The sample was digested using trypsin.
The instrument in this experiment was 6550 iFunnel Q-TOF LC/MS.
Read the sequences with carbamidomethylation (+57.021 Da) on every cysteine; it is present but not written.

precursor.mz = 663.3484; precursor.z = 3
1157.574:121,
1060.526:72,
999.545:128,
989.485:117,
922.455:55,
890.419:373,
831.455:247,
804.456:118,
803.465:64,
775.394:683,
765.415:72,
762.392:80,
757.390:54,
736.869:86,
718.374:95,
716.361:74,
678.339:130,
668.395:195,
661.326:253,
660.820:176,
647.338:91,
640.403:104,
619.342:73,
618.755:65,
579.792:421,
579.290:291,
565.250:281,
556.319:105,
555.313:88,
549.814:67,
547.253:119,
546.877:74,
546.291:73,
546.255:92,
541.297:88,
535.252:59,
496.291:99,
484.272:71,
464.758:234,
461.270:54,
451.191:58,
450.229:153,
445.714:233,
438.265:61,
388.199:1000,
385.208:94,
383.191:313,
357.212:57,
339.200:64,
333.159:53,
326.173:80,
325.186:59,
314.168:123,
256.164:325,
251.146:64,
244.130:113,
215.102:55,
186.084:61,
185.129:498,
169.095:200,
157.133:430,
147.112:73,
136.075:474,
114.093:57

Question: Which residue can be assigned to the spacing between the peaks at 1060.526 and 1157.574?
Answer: The interval measures 97.048 and matches proline (P), residue mass 97.053.

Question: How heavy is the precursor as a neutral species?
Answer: Subtract 1.00728 from the m/z and multiply the result by 3: 1987.023 Da.

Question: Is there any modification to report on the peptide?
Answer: No modification to report.

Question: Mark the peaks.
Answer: Y immonium 136.075, a_2+ 157.133, int PA 169.095, b_2+ 185.129, int VD 215.102, b_3+ 256.164, int IAE 314.168, a_4+ 357.212, int PAVD 383.191, b_4+ 385.208, y_7++ 388.199, y_8++ 445.714, y_4+ 450.229, b_6+ 555.313, y_5+ 565.250, y_11++ 579.290, a_7+ 640.403, y_12++ 660.820, y_12++ isotope 661.326, b_7+ 668.395, y_6+ 678.339, y_14-H2O++ 736.869, y_7-H2O+ 757.390, y_7+ 775.394, a_8+ 803.465, b_8+ 831.455, y_8+ 890.419, y_9+ 989.485, b_10+ 999.545, y_10+ 1060.526, y_11+ 1157.574

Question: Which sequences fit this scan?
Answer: AIAELGIYPAVDPLDSTSR [0.99]

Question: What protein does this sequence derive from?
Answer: ATP synthase F(1) complex subunit beta, mitochondrial (ATP5F1B, P06576), residues 388 to 406.

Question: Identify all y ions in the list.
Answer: y4, y5, y6, y7, y8, y9, y10, y11 and y12.

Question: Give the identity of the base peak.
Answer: The m/z 388.199 peak is y_7++, meaning the last 7 residues (PLDSTSR), charge 2+.